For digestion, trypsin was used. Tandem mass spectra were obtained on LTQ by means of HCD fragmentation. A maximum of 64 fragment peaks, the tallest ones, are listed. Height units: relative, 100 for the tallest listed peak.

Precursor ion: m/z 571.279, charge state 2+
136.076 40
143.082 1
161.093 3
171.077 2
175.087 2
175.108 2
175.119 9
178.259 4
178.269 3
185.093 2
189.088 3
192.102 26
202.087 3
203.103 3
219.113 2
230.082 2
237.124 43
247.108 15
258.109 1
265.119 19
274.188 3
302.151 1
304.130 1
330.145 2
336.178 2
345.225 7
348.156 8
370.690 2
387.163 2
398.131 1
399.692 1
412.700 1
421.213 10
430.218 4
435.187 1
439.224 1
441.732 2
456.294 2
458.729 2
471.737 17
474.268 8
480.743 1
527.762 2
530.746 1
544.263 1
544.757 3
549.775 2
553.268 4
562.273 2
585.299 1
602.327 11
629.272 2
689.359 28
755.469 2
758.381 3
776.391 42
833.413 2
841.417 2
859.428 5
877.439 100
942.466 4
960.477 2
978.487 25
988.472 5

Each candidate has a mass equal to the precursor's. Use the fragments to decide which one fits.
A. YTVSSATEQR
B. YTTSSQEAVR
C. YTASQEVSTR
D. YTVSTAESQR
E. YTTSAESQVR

B - YTTSSQEAVR. The number of matched b and y ions is 5 for A, 11 for B, 5 for C, 5 for D and 8 for E.

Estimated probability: 0.99
Peak labels: {"136.076": "imm(Y)", "161.093": "int(TS-CO)", "171.077": "int(TS-H2O)", "175.108": "int(TT-CO)", "175.119": "y1", "185.093": "int(TT-H2O)", "189.088": "int(TS)", "203.103": "int(TT)", "237.124": "a2", "247.108": "b2-H2O", "258.109": "int(QE)", "265.119": "b2", "274.188": "y2", "336.178": "y6-H2O^2", "345.225": "y3", "348.156": "b3-H2O", "430.218": "y8-H2O^2", "435.187": "b4-H2O", "439.224": "y8^2", "474.268": "y4", "480.743": "y9-H2O^2", "562.273": "precursor-H2O^2", "585.299": "y5-NH3", "602.327": "y5", "689.359": "y6", "758.381": "y7-H2O", "776.391": "y7", "859.428": "y8-H2O", "877.439": "y8", "960.477": "y9-H2O", "978.487": "y9"}